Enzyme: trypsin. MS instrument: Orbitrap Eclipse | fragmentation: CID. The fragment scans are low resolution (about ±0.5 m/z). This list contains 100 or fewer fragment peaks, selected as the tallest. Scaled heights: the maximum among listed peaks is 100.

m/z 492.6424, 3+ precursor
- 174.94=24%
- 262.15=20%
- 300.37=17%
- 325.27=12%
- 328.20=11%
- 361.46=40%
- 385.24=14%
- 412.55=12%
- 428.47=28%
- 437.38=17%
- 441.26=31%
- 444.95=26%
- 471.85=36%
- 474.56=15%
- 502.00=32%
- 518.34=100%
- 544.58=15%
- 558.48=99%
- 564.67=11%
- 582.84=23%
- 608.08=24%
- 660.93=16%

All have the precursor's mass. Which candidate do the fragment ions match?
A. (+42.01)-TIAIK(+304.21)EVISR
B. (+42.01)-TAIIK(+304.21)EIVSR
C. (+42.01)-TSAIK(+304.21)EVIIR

Choice B ((+42.01)-TAIIK(+304.21)EIVSR). Ion types: b and y; matched: 9 for A, 11 for B and 1 for C.

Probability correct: 99%
Identified fragments: y1 (174.94), y2 (262.15), y3 (361.46), y4 (474.56), y6++ (518.34), b3 (328.20), b4 (441.26), b5++ (437.38), b6++ (502.00), b7++ (558.48), b8++ (608.08), b5-H2O++ (428.47)